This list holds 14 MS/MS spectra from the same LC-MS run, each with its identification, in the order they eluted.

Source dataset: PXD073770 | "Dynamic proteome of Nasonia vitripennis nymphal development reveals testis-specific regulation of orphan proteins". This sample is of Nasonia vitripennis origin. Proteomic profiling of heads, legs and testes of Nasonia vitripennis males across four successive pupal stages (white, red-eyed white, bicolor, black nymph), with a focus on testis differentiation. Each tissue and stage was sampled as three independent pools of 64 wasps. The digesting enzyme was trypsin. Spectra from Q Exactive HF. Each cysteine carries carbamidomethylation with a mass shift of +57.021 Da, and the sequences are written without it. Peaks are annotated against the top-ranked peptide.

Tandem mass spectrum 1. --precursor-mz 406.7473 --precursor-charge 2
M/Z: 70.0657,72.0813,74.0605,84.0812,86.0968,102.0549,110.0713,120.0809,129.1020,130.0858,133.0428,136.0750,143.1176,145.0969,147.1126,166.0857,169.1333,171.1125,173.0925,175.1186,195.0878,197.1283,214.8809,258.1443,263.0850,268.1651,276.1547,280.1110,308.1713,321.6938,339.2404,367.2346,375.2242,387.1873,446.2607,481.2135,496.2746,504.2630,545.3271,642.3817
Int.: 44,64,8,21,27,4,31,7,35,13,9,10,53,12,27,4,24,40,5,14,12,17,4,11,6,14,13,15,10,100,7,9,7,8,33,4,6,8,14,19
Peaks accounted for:
m/z 70.0657: P immonium
m/z 72.0813: V immonium
m/z 84.0812: K-NH3 immonium
m/z 102.0549: E immonium
m/z 129.1020: y1-H2O+
m/z 130.0858: y1-NH3+
m/z 143.1176: a2+
m/z 147.1126: y1+
m/z 169.1333: internal PV-CO
m/z 171.1125: b2+
m/z 197.1283: internal PV
m/z 258.1443: y2-H2O+
m/z 268.1651: b3+
m/z 276.1547: y2+
m/z 321.6938: y6++
m/z 339.2404: a4+
m/z 367.2346: b4+
m/z 375.2242: y3+
m/z 446.2607: y4+
m/z 496.2746: internal PVAVE
m/z 545.3271: y5+
m/z 642.3817: y6+
Assignment: VAPVAVEK, 99%
Monoisotopic mass: 811.4804 Da; Protein match: Uncharacterized protein (A0A7M7IMA8); Order taken from the database: V1-A2

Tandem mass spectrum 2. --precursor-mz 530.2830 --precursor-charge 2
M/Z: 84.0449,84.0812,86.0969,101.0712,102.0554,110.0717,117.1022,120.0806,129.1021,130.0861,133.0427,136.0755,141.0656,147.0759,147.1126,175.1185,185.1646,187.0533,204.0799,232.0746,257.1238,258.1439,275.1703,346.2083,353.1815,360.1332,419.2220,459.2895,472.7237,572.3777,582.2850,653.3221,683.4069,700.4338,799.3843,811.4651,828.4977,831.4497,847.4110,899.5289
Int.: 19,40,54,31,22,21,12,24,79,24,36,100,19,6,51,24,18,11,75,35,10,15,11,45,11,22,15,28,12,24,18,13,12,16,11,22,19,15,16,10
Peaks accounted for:
m/z 84.0449: Q-NH3 immonium
m/z 84.0812: K-NH3 immonium
m/z 86.0969: L/I immonium
m/z 101.0712: Q immonium
m/z 129.1021: y1-H2O+
m/z 130.0861: y1-NH3+
m/z 133.0427: a1+
m/z 147.1126: y1+
m/z 204.0799: a2+
m/z 232.0746: b2+
m/z 257.1238: internal QQ
m/z 258.1439: y2-NH3+
m/z 275.1703: y2+
m/z 346.2083: y3+
m/z 360.1332: b3+
m/z 459.2895: y4+
m/z 572.3777: y5+
m/z 683.4069: y6-NH3+
m/z 700.4338: y6+
m/z 811.4651: y7-NH3+
m/z 828.4977: y7+
m/z 899.5289: y8+
Assignment: CAQQLLAQK, 99%
Monoisotopic mass: 1058.5543 Da; Protein match: Uncharacterized protein (A0A7M7Q3P4); Order taken from the database: none

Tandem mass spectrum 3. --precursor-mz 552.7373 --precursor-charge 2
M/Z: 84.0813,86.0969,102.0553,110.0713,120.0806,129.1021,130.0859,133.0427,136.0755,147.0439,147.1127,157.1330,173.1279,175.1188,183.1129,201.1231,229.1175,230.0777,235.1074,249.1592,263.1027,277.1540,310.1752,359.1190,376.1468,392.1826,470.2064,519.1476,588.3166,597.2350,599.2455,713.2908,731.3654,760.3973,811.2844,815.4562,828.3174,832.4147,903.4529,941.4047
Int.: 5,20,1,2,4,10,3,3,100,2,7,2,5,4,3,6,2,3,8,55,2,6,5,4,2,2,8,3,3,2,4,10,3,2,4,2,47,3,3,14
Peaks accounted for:
m/z 84.0813: K-NH3 immonium
m/z 86.0969: L/I immonium
m/z 102.0553: E immonium
m/z 129.1021: y1-H2O+
m/z 130.0859: y1-NH3+
m/z 133.0427: C(cam) immonium
m/z 136.0755: Y immonium
m/z 147.1127: y1+
m/z 201.1231: internal LD-CO
m/z 229.1175: internal LD
m/z 230.0777: internal DN
m/z 249.1592: a2+
m/z 277.1540: b2+
m/z 310.1752: y2+
m/z 359.1190: internal DNE
m/z 392.1826: b3+
m/z 470.2064: y3+
m/z 519.1476: internal DNEC
m/z 599.2455: y4+
m/z 713.2908: y5+
m/z 811.2844: y6-NH3+
m/z 828.3174: y6+
m/z 941.4047: y7+
Assignment: YLDNECYK, 99%
Monoisotopic mass: 1103.4594 Da; Protein match: Aldehyde dehydrogenase domain-containing protein (100113596, A0A7M7QFQ1); Order taken from the database: none

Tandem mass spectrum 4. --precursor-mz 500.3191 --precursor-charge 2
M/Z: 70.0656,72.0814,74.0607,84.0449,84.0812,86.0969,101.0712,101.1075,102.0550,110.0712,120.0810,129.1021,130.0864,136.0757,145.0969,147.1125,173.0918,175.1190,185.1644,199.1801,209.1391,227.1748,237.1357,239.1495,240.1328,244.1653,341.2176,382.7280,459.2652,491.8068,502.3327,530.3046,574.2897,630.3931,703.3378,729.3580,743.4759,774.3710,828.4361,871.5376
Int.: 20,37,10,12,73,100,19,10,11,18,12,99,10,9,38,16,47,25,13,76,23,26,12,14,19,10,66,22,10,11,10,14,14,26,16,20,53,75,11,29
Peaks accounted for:
m/z 74.0607: T immonium
m/z 84.0449: Q-NH3 immonium
m/z 84.0812: K-NH3 immonium
m/z 86.0969: L/I immonium
m/z 101.0712: Q immonium
m/z 101.1075: a1+
m/z 175.1190: y1+
m/z 239.1495: b2-H2O+
m/z 240.1328: b2-NH3+
m/z 491.8068: precursor-NH3++
m/z 502.3327: y4+
m/z 630.3931: y5+
m/z 743.4759: y6+
m/z 871.5376: y7+
Assignment: KQIQLTIR, 99%
Monoisotopic mass: 998.6237 Da; Protein match: H15 domain-containing protein (100118976, A0A7M7G7S5); Order taken from the database: L5-I7

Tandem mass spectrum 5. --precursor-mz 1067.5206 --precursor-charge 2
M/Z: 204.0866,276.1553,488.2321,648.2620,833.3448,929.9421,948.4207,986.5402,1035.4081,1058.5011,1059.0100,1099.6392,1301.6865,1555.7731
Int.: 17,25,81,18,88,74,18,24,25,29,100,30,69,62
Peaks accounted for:
m/z 276.1553: y2+
m/z 488.2321: y4+
m/z 648.2620: y5+
m/z 833.3448: y7+
m/z 929.9421: b16++
m/z 986.5402: b8+
m/z 1035.4081: y9+
m/z 1058.5011: precursor-H2O++
m/z 1059.0100: precursor-NH3++
m/z 1099.6392: b9+
m/z 1301.6865: b11+
Assignment: RKETVCIVLSDANCPDEK, 90%
Monoisotopic mass: 2133.0194 Da; Protein match: vesicle-fusing ATPase (A0A7M7G6V3); Order taken from the database: R1-V8, S10-D11, A12-N13, P15-D16, E17-K18

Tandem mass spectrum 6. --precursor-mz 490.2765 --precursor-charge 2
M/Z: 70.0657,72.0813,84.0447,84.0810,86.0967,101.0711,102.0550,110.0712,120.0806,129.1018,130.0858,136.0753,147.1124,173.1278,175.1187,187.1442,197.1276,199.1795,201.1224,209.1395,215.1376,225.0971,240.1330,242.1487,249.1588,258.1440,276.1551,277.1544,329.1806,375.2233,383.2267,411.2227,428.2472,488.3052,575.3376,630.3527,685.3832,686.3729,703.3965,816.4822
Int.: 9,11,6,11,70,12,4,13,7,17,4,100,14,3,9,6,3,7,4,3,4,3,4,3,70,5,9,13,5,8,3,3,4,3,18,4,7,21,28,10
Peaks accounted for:
m/z 72.0813: V immonium
m/z 84.0447: E-H2O immonium
m/z 84.0810: K-NH3 immonium
m/z 86.0967: L/I immonium
m/z 101.0711: Q immonium
m/z 102.0550: E immonium
m/z 129.1018: y1-H2O+
m/z 130.0858: y1-NH3+
m/z 136.0753: Y immonium
m/z 147.1124: y1+
m/z 173.1278: internal SL-CO
m/z 201.1224: internal SL
m/z 242.1487: internal LQ
m/z 249.1588: a2+
m/z 258.1440: y2-H2O+
m/z 276.1551: y2+
m/z 277.1544: b2+
m/z 329.1806: internal LQS
m/z 375.2233: y3+
m/z 428.2472: internal QSLV
m/z 488.3052: y4+
m/z 575.3376: y5+
m/z 685.3832: y6-H2O+
m/z 686.3729: y6-NH3+
m/z 703.3965: y6+
m/z 816.4822: y7+
Assignment: YLQSLVEK, 99%
Monoisotopic mass: 978.5386 Da; Protein match: Presequence protease, mitochondrial (A0A7M7PZH9); Order taken from the database: none

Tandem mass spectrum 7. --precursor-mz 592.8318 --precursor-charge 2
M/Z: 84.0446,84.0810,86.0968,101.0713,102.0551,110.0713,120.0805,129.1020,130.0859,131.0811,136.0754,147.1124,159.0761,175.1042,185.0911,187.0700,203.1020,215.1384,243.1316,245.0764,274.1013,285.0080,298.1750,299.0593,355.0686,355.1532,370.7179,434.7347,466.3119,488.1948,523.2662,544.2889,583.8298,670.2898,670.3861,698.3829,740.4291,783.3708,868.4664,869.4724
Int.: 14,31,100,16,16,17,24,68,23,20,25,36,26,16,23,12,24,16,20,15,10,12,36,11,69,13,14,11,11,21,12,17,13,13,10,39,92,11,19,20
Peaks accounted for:
m/z 84.0446: E-H2O immonium
m/z 84.0810: K-NH3 immonium
m/z 86.0968: L/I immonium
m/z 102.0551: E immonium
m/z 129.1020: y1-H2O+
m/z 130.0859: y1-NH3+
m/z 147.1124: y1+
m/z 185.0911: b2-H2O+
m/z 203.1020: b2+
m/z 298.1750: b3-H2O+
m/z 370.7179: y8++
m/z 740.4291: y8+
m/z 869.4724: y9+
Assignment: TTLEPGPASLAK, 90%
Monoisotopic mass: 1183.6449 Da; Order taken from the database: P5-A11

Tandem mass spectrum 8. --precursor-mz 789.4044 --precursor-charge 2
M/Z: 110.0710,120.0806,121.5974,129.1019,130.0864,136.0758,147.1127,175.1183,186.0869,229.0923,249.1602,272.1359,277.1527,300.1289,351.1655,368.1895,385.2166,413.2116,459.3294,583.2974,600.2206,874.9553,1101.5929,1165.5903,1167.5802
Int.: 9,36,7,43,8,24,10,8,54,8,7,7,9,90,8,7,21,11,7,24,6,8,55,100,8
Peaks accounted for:
m/z 120.0806: F immonium
m/z 129.1019: y1-H2O+
m/z 130.0864: y1-NH3+
m/z 147.1127: y1+
m/z 186.0869: b2+
m/z 229.0923: internal NN
m/z 272.1359: a3+
m/z 300.1289: b3+
m/z 385.2166: a4+
m/z 413.2116: b4+
m/z 459.3294: y4+
m/z 583.2974: y10++
m/z 1101.5929: y10-CH4SO+
m/z 1165.5903: y10+
Assignment: ANNIPFM(+15.99)DAEALKK, 90%
Monoisotopic mass: 1576.7919 Da; Protein match: Large ribosomal subunit protein uL1 (100115429, A0A7M7GFF0); Order taken from the database: A1-N2, P5-E10, A11-K13

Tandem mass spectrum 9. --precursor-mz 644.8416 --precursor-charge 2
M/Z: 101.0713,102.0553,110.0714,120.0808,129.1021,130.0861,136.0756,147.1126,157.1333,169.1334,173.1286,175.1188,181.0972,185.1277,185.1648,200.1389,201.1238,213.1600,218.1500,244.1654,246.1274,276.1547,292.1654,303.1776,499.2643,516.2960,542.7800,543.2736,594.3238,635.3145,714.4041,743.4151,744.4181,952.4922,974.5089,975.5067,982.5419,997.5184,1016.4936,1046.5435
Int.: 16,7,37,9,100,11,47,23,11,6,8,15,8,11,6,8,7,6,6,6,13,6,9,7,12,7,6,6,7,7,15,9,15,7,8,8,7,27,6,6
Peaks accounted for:
m/z 102.0553: E immonium
m/z 129.1021: y1-H2O+
m/z 130.0861: y1-NH3+
m/z 136.0756: Y immonium
m/z 147.1126: y1+
m/z 292.1654: b2+
m/z 499.2643: y9++
m/z 714.4041: y6+
m/z 997.5184: y9+
Assignment: YKPADPEDLLK, 90%
Monoisotopic mass: 1287.6711 Da; Order taken from the database: Y1-K2, P3-D5, P6-L10

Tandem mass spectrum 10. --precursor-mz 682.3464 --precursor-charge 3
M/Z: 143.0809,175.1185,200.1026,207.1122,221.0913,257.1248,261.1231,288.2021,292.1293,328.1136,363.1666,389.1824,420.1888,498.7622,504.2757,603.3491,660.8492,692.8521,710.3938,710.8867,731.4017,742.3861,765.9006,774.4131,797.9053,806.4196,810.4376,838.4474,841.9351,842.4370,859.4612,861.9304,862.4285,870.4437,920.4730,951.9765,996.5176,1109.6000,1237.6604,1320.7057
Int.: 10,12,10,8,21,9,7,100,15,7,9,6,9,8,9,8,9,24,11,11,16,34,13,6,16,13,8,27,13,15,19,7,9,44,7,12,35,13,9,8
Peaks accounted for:
m/z 143.0809: b2+
m/z 175.1185: y1+
m/z 200.1026: internal AQ
m/z 221.0913: internal YG
m/z 257.1248: internal QQ
m/z 288.2021: y2+
m/z 292.1293: internal AYG
m/z 363.1666: b4+
m/z 389.1824: internal M(+15.99)QL
m/z 420.1888: internal YGAQ
m/z 498.7622: y8++
m/z 504.2757: y4+
m/z 603.3491: y5+
m/z 660.8492: y11-CH4SO++
m/z 692.8521: y11++
m/z 731.4017: y6+
m/z 742.3861: y12++
m/z 774.4131: y13-CH4SO++
m/z 797.9053: y13-NH3++
m/z 806.4196: y13++
m/z 838.4474: y15-CH4SO++
m/z 841.9351: y14++
m/z 842.4370: y7-NH3+
m/z 859.4612: y7+
m/z 861.9304: y15-NH3++
m/z 862.4285: y15-NH3++ isotope
m/z 870.4437: y15++
m/z 951.9765: y16++
m/z 996.5176: y8+
m/z 1109.6000: y9+
m/z 1237.6604: y10+
m/z 1320.7057: y11-CH4SO+
Assignment: AAYGAQVM(+15.99)QLHQQVTDLR, 99%
Monoisotopic mass: 2044.0160 Da; Order taken from the database: T15-D16

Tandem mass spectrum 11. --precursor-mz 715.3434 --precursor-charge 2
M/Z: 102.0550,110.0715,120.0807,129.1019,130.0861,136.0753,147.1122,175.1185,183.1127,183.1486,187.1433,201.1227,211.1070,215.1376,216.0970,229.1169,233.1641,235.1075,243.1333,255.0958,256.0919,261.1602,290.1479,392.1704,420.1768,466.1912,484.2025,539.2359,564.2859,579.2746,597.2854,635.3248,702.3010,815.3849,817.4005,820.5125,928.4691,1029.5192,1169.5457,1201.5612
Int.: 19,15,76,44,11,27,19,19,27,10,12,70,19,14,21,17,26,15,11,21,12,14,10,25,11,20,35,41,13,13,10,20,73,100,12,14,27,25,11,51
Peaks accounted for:
m/z 102.0550: a1+
m/z 120.0807: F immonium
m/z 136.0753: Y immonium
m/z 175.1185: y1+
m/z 187.1433: internal TI-CO
m/z 201.1227: a2+
m/z 211.1070: b2-H2O+
m/z 215.1376: internal TI
m/z 229.1169: b2+
m/z 392.1704: y3+
m/z 484.2025: b5-H2O+
m/z 539.2359: y4+
m/z 597.2854: b6-H2O+
m/z 702.3010: y5+
m/z 815.3849: y6+
m/z 928.4691: y7+
m/z 1029.5192: y8+
m/z 1201.5612: y10+
Assignment: EVGDTILYFGCR, 99%
Monoisotopic mass: 1428.6708 Da; Order taken from the database: E1-V2, G3-D4, G10-C11

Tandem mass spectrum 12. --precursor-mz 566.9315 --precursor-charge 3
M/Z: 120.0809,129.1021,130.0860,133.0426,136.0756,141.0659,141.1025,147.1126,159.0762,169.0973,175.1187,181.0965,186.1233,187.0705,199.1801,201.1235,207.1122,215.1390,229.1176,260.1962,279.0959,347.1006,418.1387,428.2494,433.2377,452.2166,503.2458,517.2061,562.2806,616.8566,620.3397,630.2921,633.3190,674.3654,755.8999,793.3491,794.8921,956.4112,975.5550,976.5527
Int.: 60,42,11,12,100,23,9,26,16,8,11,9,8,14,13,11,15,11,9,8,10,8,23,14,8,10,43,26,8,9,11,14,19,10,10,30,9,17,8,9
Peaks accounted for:
m/z 129.1021: y1-H2O+
m/z 130.0860: y1-NH3+
m/z 133.0426: C(cam) immonium
m/z 136.0756: Y immonium
m/z 147.1126: y1+
m/z 347.1006: b3+
m/z 418.1387: b4+
m/z 433.2377: y4+
m/z 517.2061: b5+
m/z 562.2806: y5+
m/z 630.2921: b6+
m/z 633.3190: y6+
m/z 793.3491: y7+
m/z 956.4112: y8+
Assignment: DCAAVILYCAENATK, 98%
Monoisotopic mass: 1697.7753 Da; Protein match: Isovaleryl-CoA dehydrogenase, mitochondrial (100123480, A0A7M7GC17); Order taken from the database: D1-A3, N12-T14

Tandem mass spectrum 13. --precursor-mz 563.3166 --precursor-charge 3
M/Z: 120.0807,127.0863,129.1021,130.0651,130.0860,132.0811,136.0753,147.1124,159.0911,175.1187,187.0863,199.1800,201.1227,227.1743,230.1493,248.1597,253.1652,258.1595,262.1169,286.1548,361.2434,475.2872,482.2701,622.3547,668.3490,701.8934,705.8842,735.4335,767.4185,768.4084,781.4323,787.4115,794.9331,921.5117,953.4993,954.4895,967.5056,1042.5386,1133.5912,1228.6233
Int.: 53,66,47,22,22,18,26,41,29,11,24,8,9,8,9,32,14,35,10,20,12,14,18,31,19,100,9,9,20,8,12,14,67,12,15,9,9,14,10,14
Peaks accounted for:
m/z 120.0807: F immonium
m/z 129.1021: y1-H2O+
m/z 130.0860: y1-NH3+
m/z 147.1124: y1+
m/z 159.0911: W immonium
m/z 230.1493: y2-H2O+
m/z 248.1597: y2+
m/z 258.1595: a2+
m/z 262.1169: internal FN
m/z 286.1548: b2+
m/z 361.2434: y3+
m/z 475.2872: y4+
m/z 482.2701: internal LRPD
m/z 622.3547: y5+
m/z 701.8934: y11++
m/z 735.4335: y6+
m/z 767.4185: b6+
m/z 794.9331: y12++
m/z 921.5117: y7+
m/z 953.4993: b7+
m/z 1133.5912: y9+
Assignment: VWLRPDWLFNLTK, 99%
Monoisotopic mass: 1686.9246 Da; Protein match: Cytochrome P450 (100120501, A0A7M6UVW5); Order taken from the database: L3-R4, P5-D6

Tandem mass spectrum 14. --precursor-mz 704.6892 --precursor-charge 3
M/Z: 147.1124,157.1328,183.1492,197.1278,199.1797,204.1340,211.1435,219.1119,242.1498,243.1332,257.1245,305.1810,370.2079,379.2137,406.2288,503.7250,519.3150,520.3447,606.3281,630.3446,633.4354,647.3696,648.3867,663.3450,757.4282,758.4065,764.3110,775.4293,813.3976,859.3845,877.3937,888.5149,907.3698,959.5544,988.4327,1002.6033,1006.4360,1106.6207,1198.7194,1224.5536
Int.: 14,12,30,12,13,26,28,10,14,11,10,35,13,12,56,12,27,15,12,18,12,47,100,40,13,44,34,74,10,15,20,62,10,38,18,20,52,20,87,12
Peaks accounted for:
m/z 147.1124: y1+
m/z 204.1340: y2+
m/z 219.1119: internal FA
m/z 242.1498: internal IQ
m/z 243.1332: internal EL
m/z 257.1245: internal QQ
m/z 305.1810: y3+
m/z 370.2079: internal IQQ
m/z 379.2137: y7-H2O++
m/z 406.2288: y4+
m/z 519.3150: y5+
m/z 630.3446: y6-NH3+
m/z 647.3696: y6+
m/z 757.4282: y7-H2O+
m/z 758.4065: y7-NH3+
m/z 764.3110: b7+
m/z 775.4293: y7+
m/z 813.3976: b8-CH4SO+
m/z 859.3845: b8-H2O+
m/z 877.3937: b8+
m/z 888.5149: y8+
m/z 959.5544: y9+
m/z 988.4327: b9-H2O+
m/z 1006.4360: b9+
m/z 1106.6207: y10+
m/z 1224.5536: b11+
Assignment: VTTM(+15.99)DAELEFAIQQITTGK, 99%
Monoisotopic mass: 2111.0456 Da; Order taken from the database: V1-E7
Probably mixed in: LPPVLILGPFGTGK/2 at m/z 704.93, with b2+ 211.1435, b5+ 520.3447, b6+ 633.4354, y7+ 663.3450, y12+ 1198.7194